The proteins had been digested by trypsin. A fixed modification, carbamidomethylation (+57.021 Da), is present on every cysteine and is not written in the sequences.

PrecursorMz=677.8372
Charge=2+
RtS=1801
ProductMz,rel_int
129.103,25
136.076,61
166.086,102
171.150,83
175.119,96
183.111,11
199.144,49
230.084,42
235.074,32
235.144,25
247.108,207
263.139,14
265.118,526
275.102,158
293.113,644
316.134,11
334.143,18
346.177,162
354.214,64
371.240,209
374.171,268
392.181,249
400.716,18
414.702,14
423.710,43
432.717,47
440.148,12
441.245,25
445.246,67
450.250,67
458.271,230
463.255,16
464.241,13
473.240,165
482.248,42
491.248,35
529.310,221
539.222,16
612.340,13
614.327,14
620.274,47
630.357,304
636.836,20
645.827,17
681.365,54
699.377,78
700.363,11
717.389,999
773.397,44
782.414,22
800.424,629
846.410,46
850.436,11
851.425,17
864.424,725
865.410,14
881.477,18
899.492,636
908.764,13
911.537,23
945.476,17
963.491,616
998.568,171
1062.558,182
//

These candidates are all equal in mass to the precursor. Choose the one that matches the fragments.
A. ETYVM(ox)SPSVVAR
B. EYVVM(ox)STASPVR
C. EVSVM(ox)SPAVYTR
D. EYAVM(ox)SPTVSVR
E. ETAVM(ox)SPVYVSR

B, that is, EYVVM(ox)STASPVR. Per candidate, the matched b and y ions number 1 for A, 14 for B, 1 for C, 3 for D and 1 for E.

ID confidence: 0.99
What each peak is: Y immonium at 136.076, internal-VV-CO at 171.150, y1 at 175.119, internal-VV at 199.144, internal-M(ox)S at 235.074, internal-YV-CO at 235.144, internal-VM(ox) at 247.108, internal-YV at 263.139, a2 at 265.118, b2-H2O at 275.102, b2 at 293.113, internal-VM(ox)S-H2O at 316.134, internal-VM(ox)S at 334.143, internal-VVM(ox) at 346.177, y3-NH3 at 354.214, y3 at 371.240, b3-H2O at 374.171, b3 at 392.181, y8-CH4SO++ at 400.716, y8-H2O++ at 423.710, y8++ at 432.717, y4-NH3 at 441.245, y9-CH4SO++ at 450.250, y4 at 458.271, a4 at 463.255, b4-H2O at 473.240, y9++ at 482.248, b4 at 491.248, y5 at 529.310, y6-H2O at 612.340, b5-H2O at 620.274, y6 at 630.357, y7-H2O at 699.377, y7-NH3 at 700.363, y7 at 717.389, y8-CH4SO at 800.424, y8-H2O at 846.410, y8 at 864.424, y9-CH4SO at 899.492, y9-H2O at 945.476, y9 at 963.491, y10 at 1062.558